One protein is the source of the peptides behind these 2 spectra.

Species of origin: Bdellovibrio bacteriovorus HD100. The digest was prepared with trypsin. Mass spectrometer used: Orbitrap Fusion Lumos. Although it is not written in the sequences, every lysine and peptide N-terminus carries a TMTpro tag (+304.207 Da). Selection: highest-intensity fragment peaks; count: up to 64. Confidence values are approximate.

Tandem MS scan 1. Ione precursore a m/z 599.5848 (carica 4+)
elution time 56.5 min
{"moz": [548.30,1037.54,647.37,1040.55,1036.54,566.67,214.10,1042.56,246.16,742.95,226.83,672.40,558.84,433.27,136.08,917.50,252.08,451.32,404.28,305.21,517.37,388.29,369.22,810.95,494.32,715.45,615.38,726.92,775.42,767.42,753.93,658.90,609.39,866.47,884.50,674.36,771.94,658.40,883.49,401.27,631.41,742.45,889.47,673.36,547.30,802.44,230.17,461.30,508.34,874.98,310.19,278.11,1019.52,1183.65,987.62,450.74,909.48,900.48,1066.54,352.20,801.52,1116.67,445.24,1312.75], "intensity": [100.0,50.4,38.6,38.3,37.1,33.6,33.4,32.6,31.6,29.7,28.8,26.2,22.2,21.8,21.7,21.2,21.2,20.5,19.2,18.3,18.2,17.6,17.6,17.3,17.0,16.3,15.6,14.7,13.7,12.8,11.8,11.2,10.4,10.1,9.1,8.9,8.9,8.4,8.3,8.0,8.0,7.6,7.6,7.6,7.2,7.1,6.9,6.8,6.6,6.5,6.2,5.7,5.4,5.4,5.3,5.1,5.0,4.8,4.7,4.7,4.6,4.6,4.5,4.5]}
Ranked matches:
1. QDVQNYNLESVKPPR, confident
Peak annotations: 369.22 y3 +PPR, 801.52 y4 +K, 401.27 y4(2+), 987.62 y6 +SV, 494.32 y6(2+), 1116.67 y7 +E, 558.84 y7(2+), 615.38 y8(2+) +L, 672.40 y9(2+) +N, 753.93 y10(2+) +Y, 810.95 y11(2+) +N, 874.98 y12(2+) +Q, 433.27 b1 +Q, 548.30 b2 +D, 647.37 b3 +V, 775.42 b4 +Q, 889.47 b5 +N, 352.20 y3-17, 802.44 y11-17(2+), 866.47 y12-17(2+), 136.08 imm. Y, 305.21 intact tag

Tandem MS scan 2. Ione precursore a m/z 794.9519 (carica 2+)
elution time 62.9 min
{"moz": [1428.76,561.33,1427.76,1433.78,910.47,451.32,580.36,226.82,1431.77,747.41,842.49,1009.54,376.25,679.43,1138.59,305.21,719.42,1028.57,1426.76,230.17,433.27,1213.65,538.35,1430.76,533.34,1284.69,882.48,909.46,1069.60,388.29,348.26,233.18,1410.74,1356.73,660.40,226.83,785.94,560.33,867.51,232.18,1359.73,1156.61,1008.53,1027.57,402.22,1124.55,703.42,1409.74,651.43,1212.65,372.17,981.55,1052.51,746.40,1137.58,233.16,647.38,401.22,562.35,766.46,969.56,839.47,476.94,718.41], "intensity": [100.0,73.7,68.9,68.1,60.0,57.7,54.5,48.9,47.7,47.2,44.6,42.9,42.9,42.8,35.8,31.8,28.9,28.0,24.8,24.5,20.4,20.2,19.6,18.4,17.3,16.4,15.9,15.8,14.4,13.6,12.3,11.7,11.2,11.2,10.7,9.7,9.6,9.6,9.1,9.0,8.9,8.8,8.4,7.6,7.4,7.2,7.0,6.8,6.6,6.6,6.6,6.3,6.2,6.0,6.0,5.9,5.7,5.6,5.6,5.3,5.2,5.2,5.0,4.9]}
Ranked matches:
1. AGQWYVEK, confident
Peak annotations: 451.32 y1 +K, 580.36 y2 +E, 679.43 y3 +V, 842.49 y4 +Y, 1028.57 y5 +W, 1213.65 y7 +GQ, 376.25 b1 +A, 433.27 b2 +G, 561.33 b3 +Q, 747.41 b4 +W, 910.47 b5 +Y, 1009.54 b6 +V, 1138.59 b7 +E, 562.35 y2-18, 348.26 a1, 533.34 a3, 719.42 a4, 882.48 a5, 981.55 a6, 785.94 precursor-18(2+), 372.17 GQW internal, 305.21 intact tag

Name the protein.
Adventurous gliding motility protein U (B9G79_14345, A0A1Z3NB59).

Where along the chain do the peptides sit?
QDVQNYNLESVKPPR (74-88), AGQWYVEK (574-581).

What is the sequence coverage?
The sequence coverage is 23 of 1066 residues, equal to 2%.